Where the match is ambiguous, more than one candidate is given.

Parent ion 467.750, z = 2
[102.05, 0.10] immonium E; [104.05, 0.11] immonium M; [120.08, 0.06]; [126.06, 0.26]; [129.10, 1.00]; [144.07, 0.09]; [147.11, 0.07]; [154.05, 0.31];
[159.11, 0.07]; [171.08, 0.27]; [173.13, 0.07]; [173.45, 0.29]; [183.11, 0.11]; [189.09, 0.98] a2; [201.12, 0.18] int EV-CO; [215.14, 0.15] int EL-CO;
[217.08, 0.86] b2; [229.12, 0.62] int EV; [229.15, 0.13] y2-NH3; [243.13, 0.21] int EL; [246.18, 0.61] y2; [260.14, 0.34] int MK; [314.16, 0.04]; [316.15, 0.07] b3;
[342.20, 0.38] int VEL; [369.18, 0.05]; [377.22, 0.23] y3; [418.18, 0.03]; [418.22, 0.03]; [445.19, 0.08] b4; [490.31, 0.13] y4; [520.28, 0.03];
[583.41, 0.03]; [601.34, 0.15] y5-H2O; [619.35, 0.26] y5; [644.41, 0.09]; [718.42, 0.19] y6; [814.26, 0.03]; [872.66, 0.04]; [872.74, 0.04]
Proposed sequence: SEVELMKV
Est. probability: 98%
PTMs: none
Calculated mass: 933.4841 Da
Bond coverage: 5 of 7
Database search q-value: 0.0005
Species: Homo sapiens
Order not fixed by the main ion series: S1-E2, K7-V8

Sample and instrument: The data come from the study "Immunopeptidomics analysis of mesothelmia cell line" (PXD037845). The sample analysed here came from Homo sapiens. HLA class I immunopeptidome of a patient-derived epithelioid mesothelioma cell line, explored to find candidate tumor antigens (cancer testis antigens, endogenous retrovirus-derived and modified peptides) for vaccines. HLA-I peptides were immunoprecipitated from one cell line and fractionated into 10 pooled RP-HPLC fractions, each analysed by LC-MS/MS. Cryomilled cells lysed in IGEPAL buffer; HLA-I complexes captured with W6/32 antibody, eluted with 10% acetic acid, RP-HPLC fractionated into 48 fractions concatenated to 10; nanoLC C18 Orbitrap Fusion DDA, HCD, no enzyme. A protease was not used on the sample before the peptides were measured. Instrument = Orbitrap Fusion.